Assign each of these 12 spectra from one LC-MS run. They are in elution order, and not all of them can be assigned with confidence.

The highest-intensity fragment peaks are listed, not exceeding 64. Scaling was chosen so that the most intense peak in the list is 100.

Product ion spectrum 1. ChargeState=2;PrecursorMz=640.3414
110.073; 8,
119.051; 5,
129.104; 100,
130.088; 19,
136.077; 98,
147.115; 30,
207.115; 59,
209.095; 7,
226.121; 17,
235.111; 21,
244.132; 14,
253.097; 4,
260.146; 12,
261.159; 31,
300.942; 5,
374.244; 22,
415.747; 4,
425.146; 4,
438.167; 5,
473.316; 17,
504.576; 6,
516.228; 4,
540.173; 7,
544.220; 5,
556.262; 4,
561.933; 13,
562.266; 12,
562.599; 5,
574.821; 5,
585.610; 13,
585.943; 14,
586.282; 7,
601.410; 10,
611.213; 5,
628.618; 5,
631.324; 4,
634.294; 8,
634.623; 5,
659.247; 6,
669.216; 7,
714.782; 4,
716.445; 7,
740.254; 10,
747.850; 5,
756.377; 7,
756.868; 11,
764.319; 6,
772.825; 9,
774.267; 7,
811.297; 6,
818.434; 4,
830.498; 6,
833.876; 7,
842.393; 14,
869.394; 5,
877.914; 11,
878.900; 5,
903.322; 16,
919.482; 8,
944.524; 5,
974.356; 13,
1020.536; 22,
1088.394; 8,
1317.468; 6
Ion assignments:
y1-H2O	129.104
y1-NH3	130.088
y1	147.115
b2	260.146
y10²⁺	574.821
y7	818.434
y8	919.482
y9	1020.536
Possible peptides: {"MKTTTEQIAEK": 0.90}
Share of listed intensity explained: 24%; Source protein: Helix-turn-helix transcriptional regulator (C122C_0204, A0A9Q3XTN0); Residues the ladder does not order: T5-E10

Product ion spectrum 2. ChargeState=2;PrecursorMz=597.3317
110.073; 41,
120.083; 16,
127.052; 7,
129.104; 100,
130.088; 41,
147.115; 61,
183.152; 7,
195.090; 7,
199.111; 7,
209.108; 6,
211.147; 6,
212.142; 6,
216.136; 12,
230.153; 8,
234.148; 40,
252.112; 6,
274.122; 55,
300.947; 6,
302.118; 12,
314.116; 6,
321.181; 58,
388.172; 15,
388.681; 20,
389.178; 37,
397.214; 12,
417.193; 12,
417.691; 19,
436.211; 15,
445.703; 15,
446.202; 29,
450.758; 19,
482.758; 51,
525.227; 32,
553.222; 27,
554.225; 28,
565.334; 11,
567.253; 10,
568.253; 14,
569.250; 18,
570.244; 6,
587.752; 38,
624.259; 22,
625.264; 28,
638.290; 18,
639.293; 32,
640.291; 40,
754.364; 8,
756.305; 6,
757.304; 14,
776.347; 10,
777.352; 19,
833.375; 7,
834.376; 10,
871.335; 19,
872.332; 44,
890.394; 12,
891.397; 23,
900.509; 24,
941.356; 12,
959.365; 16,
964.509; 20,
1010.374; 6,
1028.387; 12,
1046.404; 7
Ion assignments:
b2-H2O	212.142
b2	230.153
y8²⁺	482.758
y5-NH3	624.259
y6	754.364
y8	964.509
Possible peptides: {"KTPIIM[+15.9949]M[+15.9949]TAR": 0.60}

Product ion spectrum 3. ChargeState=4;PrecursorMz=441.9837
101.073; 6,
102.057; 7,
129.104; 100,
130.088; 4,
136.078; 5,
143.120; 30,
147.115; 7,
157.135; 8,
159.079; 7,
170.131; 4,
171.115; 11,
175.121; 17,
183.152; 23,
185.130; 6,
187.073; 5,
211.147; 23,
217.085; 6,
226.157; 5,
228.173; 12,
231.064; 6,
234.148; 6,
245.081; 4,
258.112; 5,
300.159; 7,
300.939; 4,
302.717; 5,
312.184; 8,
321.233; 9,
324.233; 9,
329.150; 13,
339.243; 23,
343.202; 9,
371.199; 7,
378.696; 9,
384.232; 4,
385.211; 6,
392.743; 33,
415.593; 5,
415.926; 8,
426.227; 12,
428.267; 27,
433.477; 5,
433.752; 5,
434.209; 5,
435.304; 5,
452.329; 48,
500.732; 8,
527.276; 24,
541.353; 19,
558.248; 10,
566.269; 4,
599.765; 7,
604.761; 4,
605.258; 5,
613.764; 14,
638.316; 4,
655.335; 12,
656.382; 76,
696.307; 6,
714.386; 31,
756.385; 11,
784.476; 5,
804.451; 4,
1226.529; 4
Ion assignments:
Imm-Q	101.073
Imm-E	102.057
y1	175.121
b2	226.157
y2	312.184
b3-H2O	321.233
internal PIL	324.233
b3	339.243
y6²⁺	378.696
y3	426.227
y7-H2O²⁺	434.209
b4-NH3	435.304
b4	452.329
y8²⁺	500.732
y4	527.276
y9²⁺	558.248
y10-H2O²⁺	599.765
y5	655.335
y6	756.385
Possible peptides: {"KPILPTDDETQTNHR": 0.99}
Share of listed intensity explained: 29%; Residues the ladder does not order: K1-P2, P5-T6, D8-E9

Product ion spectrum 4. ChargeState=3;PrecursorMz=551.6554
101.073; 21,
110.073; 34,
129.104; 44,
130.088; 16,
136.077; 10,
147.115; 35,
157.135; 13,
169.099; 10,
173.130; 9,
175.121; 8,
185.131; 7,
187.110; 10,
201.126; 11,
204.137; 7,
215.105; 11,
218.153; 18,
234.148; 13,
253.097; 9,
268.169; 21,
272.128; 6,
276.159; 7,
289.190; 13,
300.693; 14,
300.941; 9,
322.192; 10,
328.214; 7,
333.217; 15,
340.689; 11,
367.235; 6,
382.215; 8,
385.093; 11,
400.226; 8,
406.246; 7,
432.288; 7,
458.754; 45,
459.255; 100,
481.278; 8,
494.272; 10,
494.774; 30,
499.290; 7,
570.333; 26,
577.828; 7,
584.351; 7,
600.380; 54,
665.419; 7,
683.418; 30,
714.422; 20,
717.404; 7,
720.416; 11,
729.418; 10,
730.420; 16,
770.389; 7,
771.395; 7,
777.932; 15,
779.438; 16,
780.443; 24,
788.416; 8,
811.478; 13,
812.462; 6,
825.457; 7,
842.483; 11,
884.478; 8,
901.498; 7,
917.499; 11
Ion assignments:
Imm-Q	101.073
a2	129.104
y1-NH3	130.088
y1	147.115
y2	234.148
internal PAV	268.169
b3	272.128
y6²⁺	300.693
y3	333.217
b4-H2O	382.215
b4	400.226
b8²⁺	406.246
y4	432.288
b5-H2O	481.278
b5	499.290
b6	570.333
y6	600.380
b7	683.418
y7	714.422
b8	811.478
y8-NH3	825.457
y8	842.483
Possible peptides: {"VGDKVAIQQNPAVVSK": 0.99}
Share of listed intensity explained: 40%; Residues the ladder does not order: V1-D3, P11-A12

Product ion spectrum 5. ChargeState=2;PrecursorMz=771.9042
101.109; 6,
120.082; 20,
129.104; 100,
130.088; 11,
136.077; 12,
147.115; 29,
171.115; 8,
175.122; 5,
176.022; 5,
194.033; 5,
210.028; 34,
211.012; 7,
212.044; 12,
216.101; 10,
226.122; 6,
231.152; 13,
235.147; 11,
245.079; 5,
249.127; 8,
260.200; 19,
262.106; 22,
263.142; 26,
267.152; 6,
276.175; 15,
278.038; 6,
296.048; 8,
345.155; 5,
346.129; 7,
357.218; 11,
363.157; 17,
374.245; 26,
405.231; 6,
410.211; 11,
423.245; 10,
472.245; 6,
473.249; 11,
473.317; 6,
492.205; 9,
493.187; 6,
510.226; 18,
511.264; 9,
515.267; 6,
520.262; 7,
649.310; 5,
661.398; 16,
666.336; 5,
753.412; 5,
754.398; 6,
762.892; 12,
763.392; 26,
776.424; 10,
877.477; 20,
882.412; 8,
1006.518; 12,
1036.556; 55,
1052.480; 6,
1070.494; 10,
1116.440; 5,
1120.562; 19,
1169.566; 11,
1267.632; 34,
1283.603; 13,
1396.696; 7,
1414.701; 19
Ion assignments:
a1	101.109
Imm-F	120.082
y1-H2O	129.104
y1-NH3	130.088
y1	147.115
y2	260.200
b2	276.175
internal ETD	346.129
y3-NH3	357.218
y3	374.245
b3-H2O	405.231
b3	423.245
y4	473.317
b4-NH3	520.262
b5-NH3	649.310
y6	661.398
b5	666.336
precursor-H2O²⁺	762.892
precursor-NH3²⁺	763.392
y7	776.424
y8	877.477
b7	882.412
y9	1006.518
b9-H2O	1052.480
b9	1070.494
y10	1120.562
b10	1169.566
y11	1267.632
b11	1283.603
b12	1396.696
y12	1414.701
Possible peptides: {"KFFNETDSTVNLK": 0.99}
Share of listed intensity explained: 57%; Residues the ladder does not order: S8-T9

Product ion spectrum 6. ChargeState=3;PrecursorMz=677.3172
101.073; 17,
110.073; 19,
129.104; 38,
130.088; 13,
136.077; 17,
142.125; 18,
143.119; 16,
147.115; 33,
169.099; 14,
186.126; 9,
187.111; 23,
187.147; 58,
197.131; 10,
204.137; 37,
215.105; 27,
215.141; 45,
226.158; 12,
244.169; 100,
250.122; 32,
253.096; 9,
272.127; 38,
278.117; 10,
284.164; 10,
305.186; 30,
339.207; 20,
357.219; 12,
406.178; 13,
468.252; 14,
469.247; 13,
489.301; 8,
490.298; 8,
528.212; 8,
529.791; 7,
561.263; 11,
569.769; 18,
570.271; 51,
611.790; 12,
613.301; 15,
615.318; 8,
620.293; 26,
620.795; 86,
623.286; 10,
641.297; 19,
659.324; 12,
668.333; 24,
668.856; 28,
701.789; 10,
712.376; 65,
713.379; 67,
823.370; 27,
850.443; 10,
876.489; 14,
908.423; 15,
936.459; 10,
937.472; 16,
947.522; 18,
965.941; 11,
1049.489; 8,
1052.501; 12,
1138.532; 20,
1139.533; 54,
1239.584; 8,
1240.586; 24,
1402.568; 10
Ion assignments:
Imm-H	110.073
y1-H2O	129.104
y1-NH3	130.088
Imm-Y	136.077
y1	147.115
a2	187.111
b2	215.105
y2-H2O	226.158
y2	244.169
b3	272.127
y14²⁺	823.370
y16²⁺	908.423
y17²⁺	965.941
Possible peptides: {"VDGIGVMDHYTTNMHDPK": 0.90}
Share of listed intensity explained: 26%; Source protein: Lipid II isoglutaminyl synthase (glutamine-hydrolyzing) subunit GatD (gatD, A0AB35G1G4); Residues the ladder does not order: G5-D16

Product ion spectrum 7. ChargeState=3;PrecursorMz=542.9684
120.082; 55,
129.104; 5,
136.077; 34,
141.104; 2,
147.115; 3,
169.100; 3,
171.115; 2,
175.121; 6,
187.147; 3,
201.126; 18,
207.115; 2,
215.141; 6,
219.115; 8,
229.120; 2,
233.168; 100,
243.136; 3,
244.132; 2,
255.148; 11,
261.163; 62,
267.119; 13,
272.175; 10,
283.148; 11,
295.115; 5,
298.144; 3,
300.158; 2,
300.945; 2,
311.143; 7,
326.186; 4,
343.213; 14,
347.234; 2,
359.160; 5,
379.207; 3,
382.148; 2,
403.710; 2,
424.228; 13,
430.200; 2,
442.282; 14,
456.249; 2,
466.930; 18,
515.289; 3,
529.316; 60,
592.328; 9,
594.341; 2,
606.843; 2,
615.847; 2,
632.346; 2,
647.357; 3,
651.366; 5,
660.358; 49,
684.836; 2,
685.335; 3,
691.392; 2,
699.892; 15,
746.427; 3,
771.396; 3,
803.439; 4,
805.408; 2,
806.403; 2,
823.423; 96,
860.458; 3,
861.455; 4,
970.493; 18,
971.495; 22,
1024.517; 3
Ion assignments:
y1	175.121
a2	201.126
b2	229.120
y12³⁺	466.930
y10-H2O²⁺	606.843
y10²⁺	615.847
y5	632.346
y11²⁺	651.366
y12²⁺	699.892
y7	860.458
Possible peptides: {"DIPAELKDLAEEKR": 0.90}
Share of listed intensity explained: 9%; Residues the ladder does not order: D1-I2, E5-K7, D8-L9, A10-K13
Likely interfering peptide: IFYMSVAPR, 2+, precursor 542.29. Ions: b2 261.163, y2 272.175, y3 343.213, b3 424.228, y4 442.282, y5 529.316, y6 660.358, y7 823.423, y8 970.493

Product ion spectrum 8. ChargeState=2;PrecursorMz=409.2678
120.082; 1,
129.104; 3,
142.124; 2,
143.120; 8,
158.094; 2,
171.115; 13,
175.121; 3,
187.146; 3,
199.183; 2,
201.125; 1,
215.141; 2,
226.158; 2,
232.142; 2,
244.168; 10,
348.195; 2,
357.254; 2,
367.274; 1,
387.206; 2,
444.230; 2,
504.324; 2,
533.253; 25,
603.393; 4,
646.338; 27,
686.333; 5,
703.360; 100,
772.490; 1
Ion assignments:
Imm-F	120.082
y1-H2O	129.104
a2	187.146
b2	215.141
y2-H2O	226.158
y2	244.168
y3	357.254
y4	504.324
y5	603.393
Possible peptides: {"ITVFLPK": 0.90}
Share of listed intensity explained: 12%; Residues the ladder does not order: I1-T2, P6-K7

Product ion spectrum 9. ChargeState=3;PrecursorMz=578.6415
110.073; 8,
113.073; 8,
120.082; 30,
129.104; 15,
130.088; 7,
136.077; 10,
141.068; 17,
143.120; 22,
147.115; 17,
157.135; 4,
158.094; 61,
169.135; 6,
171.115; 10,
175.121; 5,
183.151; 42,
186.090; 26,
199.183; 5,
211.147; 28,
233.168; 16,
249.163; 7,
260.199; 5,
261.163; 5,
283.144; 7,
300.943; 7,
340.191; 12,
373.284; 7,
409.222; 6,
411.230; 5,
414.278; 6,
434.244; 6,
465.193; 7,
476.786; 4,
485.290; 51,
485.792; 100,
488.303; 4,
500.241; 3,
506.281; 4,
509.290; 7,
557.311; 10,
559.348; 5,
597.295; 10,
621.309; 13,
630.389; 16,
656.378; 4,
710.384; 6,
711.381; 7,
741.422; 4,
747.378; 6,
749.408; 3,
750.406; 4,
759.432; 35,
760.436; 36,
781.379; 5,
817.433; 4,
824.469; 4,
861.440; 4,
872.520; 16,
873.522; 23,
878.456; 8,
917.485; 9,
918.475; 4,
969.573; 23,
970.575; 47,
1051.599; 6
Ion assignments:
Imm-F	120.082
a2	143.120
y1-NH3	158.094
b2	171.115
y1	175.121
y7²⁺	409.222
y4	506.281
b11²⁺	557.311
y5	621.309
y6-CH4SO	656.378
y7	817.433
y8-CH4SO	824.469
b9	917.485
Possible peptides: {"AVFGLKDDAPVDALM[+15.9949]R": 0.90}
Share of listed intensity explained: 20%; Residues the ladder does not order: A1-V2, F3-A9, P10-V11, A13-M15
Likely interfering peptide: NAPLEAADLIK, 2+, precursor 577.83. Ions: y1 147.115, b2 186.090, y2 260.199, b3 283.144, y3 373.284, y6 630.389, y7 759.432, y8 872.520, y9 969.573

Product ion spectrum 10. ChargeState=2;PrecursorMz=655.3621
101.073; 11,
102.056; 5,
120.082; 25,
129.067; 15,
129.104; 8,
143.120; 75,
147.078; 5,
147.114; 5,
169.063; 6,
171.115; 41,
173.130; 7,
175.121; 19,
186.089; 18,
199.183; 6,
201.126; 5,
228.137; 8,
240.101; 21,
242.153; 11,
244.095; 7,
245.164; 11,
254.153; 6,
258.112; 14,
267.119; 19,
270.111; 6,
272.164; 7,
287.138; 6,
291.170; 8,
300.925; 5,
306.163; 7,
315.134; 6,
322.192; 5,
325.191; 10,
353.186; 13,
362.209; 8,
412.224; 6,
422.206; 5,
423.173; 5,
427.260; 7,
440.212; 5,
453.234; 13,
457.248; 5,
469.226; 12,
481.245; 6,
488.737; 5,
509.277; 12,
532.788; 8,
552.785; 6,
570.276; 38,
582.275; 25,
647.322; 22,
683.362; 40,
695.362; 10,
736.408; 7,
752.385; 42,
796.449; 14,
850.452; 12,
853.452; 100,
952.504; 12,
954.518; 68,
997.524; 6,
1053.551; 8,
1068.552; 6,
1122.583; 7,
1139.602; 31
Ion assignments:
Imm-Q	101.073
a2	143.120
b2	171.115
y1	175.121
internal GQ	186.089
b3	228.137
internal TGL-H2O	254.153
internal TGL	272.164
internal GQT	287.138
y2	306.163
b5	457.248
y3	469.226
y9-H2O²⁺	532.788
y4	570.276
y5	683.362
y6	796.449
y8	954.518
y10-NH3	1122.583
y10	1139.602
Possible peptides: {"GIGQTGLITYMR": 0.99}
Share of listed intensity explained: 43%; Source protein: DNA topoisomerase 1 (topA, A0AB35G0T6); Residues the ladder does not order: G1-I2

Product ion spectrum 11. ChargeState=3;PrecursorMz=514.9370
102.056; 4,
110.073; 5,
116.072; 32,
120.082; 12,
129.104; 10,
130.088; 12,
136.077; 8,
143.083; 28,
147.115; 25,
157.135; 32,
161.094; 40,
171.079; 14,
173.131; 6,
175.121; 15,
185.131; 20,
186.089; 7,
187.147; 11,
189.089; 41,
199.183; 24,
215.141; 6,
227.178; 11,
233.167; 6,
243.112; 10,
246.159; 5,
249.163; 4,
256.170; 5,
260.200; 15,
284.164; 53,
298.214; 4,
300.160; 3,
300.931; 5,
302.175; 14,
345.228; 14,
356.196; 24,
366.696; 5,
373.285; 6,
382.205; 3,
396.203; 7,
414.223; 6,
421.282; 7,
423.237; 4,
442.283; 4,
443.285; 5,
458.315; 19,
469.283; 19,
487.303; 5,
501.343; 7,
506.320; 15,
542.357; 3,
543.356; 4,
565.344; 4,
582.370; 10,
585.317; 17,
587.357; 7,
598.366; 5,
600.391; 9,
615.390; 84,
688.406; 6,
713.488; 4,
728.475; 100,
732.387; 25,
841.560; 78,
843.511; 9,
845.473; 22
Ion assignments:
Imm-E	102.056
Imm-H	110.073
Imm-F	120.082
Imm-Y	136.077
y1	175.121
y2	246.159
a2	249.163
y3	345.228
b3-H2O	396.203
b3	414.223
y4	458.315
y5	587.357
y6	688.406
Possible peptides: {"LYHFFM[+15.9949]TELVAR": 0.90}
Share of listed intensity explained: 11%; Residues the ladder does not order: L1-H3, F4-M6
Likely interfering peptide: STLINQIIK, 2+, precursor 515.33. Ions: y1 147.115, b2 189.089, y2 260.200, b3 302.175, y3 373.285, y4 501.343, y5 615.390, y6 728.475, y7 841.560

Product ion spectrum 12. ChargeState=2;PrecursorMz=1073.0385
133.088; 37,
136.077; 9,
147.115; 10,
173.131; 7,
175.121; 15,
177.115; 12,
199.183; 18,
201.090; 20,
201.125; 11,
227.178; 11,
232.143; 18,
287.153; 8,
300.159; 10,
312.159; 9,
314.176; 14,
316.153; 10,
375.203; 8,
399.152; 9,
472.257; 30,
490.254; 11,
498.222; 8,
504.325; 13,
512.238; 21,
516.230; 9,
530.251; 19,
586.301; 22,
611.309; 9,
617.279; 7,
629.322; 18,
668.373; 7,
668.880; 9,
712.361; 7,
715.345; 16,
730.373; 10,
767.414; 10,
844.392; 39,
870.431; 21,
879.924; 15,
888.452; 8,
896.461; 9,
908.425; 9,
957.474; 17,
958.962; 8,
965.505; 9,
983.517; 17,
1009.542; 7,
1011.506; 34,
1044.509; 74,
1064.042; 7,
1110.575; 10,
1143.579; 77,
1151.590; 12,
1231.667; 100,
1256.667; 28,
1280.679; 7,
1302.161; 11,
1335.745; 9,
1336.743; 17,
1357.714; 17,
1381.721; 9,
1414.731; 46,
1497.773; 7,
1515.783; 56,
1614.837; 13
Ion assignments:
y1	147.115
b3	300.159
b6-H2O	617.279
y9	1011.506
y10	1110.575
y12	1280.679
y13	1381.721
Possible peptides: {"LADMGFETGLVPADDMVHVK": 0.90}
Share of listed intensity explained: 7%; Residues the ladder does not order: L1-D3, M4-E7, G9-L10, P12-V19

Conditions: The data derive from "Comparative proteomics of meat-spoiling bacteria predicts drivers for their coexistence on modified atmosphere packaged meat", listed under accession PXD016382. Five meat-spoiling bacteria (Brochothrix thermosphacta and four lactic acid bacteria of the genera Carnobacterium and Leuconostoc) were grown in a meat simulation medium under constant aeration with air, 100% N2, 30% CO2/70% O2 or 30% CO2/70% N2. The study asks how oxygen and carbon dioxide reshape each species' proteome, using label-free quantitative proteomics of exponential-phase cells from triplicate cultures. Conditions of this sample: material: bacterial cells; medium: meat simulation medium; time: exponential growth phase. The proteins had been digested by trypsin. Spectra from Q Exactive HF-X, fragmentation method HCD.